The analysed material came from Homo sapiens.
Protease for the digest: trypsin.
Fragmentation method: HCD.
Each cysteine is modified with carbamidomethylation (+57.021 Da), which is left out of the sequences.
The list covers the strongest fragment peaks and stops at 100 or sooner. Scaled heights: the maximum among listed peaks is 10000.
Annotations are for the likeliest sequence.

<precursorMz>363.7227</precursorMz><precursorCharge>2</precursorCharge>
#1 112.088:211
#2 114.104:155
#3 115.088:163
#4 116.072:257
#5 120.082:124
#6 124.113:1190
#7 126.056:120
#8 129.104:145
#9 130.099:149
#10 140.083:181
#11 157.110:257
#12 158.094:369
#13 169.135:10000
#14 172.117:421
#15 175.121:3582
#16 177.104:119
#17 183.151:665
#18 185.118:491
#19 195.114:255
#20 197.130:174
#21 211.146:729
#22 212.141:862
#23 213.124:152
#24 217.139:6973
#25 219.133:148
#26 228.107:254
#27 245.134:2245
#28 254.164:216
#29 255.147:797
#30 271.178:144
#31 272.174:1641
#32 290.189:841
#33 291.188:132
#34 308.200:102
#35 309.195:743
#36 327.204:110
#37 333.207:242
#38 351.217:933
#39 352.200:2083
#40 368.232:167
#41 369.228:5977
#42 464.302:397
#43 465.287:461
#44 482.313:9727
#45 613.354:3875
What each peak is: 482.313 y4, 217.139 a2, 369.228 y3, 613.354 y5, 175.121 y1, 245.134 b2, 352.200 y3-NH3, 272.174 y2, 351.217 y3-H2O, 255.147 y2-NH3, 211.146 int(LP), 183.151 int(LP-CO), 465.287 y4-NH3, 464.302 y4-H2O, 158.094 y1-NH3, 157.110 y1-H2O, 195.114 int(PP), 254.164 y2-H2O, 112.088 R-NH3 immonium, 308.200 int(LPP)
First choice: IMLPPR - 0.99
Modified residues: none
Formula: C33H59N9O7S
Theoretical neutral mass: 725.4258 Da
Precursor error: +6.9 ppm
Source protein: V-type proton ATPase catalytic subunit A (ATP6V1A, P38606)
Residues: 166-171
Observed mass: 725.431 Da